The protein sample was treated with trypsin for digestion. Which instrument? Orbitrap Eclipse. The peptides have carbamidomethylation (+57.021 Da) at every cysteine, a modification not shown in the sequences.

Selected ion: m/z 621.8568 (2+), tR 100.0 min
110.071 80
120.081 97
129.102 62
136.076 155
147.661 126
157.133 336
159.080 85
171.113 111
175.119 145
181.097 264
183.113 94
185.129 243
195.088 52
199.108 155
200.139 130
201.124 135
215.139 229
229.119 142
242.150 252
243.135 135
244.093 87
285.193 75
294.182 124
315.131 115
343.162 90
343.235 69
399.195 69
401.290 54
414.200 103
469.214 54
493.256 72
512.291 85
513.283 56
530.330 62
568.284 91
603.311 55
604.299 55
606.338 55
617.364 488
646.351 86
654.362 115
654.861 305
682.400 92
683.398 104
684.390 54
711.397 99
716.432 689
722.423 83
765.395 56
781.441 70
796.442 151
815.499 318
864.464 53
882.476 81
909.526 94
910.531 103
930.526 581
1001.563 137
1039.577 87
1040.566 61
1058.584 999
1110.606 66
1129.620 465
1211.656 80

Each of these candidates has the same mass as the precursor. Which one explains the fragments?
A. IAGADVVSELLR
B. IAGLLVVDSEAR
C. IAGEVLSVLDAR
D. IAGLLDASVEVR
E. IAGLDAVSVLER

IAGADVVSELLR, listed as A. The counts of b and y ions that match are 12 for A, 6 for B, 6 for C, 6 for D and 6 for E.

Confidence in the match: secure, 99%
Fragment matches: a2 at 157.133 | y1 at 175.119 | b2 at 185.129 | b3 at 242.150 | int(GAD) at 244.093 | int(AGAD) at 315.131 | int(GADV) at 343.162 | y3 at 401.290 | y4 at 530.330 | y5 at 617.364 | y6 at 716.432 | y7 at 815.499 | y8 at 930.526 | y9 at 1001.563 | y10-H2O at 1040.566 | y10 at 1058.584 | y11 at 1129.620
Probably co-isolated: IEPTLPTAELNGLLHSR, 3+, precursor 621.01. Ions: b2 at 243.135 | y4 at 512.291 | y6 at 682.400 | y7 at 796.442 | y8 at 909.526